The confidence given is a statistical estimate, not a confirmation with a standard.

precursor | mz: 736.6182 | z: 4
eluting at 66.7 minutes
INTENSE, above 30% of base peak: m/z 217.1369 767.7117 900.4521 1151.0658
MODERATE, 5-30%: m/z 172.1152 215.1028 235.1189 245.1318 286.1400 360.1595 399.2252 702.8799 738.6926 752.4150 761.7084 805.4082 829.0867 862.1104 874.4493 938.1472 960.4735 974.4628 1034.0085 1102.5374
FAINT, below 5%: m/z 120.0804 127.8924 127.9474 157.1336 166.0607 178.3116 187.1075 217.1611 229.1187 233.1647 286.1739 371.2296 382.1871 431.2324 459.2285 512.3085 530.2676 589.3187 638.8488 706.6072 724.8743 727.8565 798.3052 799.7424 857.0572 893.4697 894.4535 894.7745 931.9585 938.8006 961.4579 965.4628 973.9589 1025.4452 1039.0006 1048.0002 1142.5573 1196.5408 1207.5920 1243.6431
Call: MIDVAIPHFGDEDVQVQRPGPQPNQR (0.99)
Modified residues: none
Molecular formula: C127H199N39O40S
Precursor error: -0.7 ppm
Share of listed intensity explained: 85%
Bond coverage: 16 of 25
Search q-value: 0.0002
Precursor neutral mass: 2942.444 Da
Explained peaks: 120.0804 = immonium F | 187.1075 = internal DV-CO | 215.1028 = internal DV | 217.1369 = a2 | 229.1187 = internal ID | 235.1189 = internal PH | 245.1318 = b2 | 286.1400 = internal DVA | 360.1595 = b3 | 382.1871 = internal PHF | 399.2252 = internal IDVA | 431.2324 = a4 | 459.2285 = b4 | 530.2676 = b5 | 589.3187 = y10(2+) | 638.8488 = y11(2+) | 702.8799 = y12(2+) | 752.4150 = y13(2+) | 767.7117 = y20(3+) | 805.4082 = y21(3+) | 829.0867 = y22(3+) | 862.1104 = y23(3+) | 874.4493 = y15(2+) | 893.4697 = y8 | 900.4521 = y24(3+) | 931.9585 = y16(2+) | 938.1472 = y25(3+) | 960.4735 = y17(2+) | 1034.0085 = y18(2+) | 1102.5374 = y19(2+) | 1151.0658 = y20(2+)

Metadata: Species in the dataset: Yarrowia lipolytica and Rhodotorula toruloides. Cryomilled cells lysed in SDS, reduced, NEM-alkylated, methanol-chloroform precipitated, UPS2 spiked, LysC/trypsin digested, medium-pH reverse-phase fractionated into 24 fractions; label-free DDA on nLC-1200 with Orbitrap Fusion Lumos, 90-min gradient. Recorded for this sample: strain: IFO0880; material: cells; method: label-free data-dependent acquisition, Orbitrap Fusion Lumos. Protease: trypsin. Fragmented by HCD.